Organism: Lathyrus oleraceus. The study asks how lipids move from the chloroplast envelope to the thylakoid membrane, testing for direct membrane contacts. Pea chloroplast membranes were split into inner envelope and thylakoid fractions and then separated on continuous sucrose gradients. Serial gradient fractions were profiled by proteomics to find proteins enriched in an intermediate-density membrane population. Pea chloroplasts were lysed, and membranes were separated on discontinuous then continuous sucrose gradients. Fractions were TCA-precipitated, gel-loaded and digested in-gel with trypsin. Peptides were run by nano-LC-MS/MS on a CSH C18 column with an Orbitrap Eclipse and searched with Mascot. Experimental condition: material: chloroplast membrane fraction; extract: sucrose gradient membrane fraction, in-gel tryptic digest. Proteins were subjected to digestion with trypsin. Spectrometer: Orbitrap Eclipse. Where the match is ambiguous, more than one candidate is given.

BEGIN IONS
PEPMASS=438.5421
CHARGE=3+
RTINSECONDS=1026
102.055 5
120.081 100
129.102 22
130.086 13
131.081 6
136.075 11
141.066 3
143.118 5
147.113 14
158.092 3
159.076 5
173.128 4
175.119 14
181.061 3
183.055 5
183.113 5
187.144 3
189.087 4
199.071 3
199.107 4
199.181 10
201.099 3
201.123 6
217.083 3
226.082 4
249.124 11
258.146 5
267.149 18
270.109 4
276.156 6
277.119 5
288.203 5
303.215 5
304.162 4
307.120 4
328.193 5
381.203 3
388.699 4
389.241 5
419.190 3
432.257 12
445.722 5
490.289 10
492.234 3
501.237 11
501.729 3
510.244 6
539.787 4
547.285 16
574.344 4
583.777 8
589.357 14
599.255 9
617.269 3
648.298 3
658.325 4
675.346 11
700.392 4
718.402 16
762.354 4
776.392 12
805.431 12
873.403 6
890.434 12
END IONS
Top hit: FFENTQDERK [high, 99%]
Mods: none; Error: -0.2 ppm; Intensity explained: 56%; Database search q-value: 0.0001; Precursor neutral mass: 1312.604 Da; Residues the ladder does not order: none
Fragment assignments: 147.113 -> y1; 303.215 -> y2; 432.257 -> y3; 547.285 -> y4; 675.346 -> y5; 776.392 -> y6; 388.699 -> y6++; 890.434 -> y7; 445.722 -> y7++; 510.244 -> y8++; 583.777 -> y9++; 129.102 -> y1-H2O; 130.086 -> y1-NH3; 873.403 -> y7-NH3; 501.237 -> y8-H2O++; 501.729 -> y8-NH3++; 267.149 -> a2; 249.124 -> internal-FE-CO; 277.119 -> internal-FE; 102.055 -> imm(E); 120.081 -> imm(F)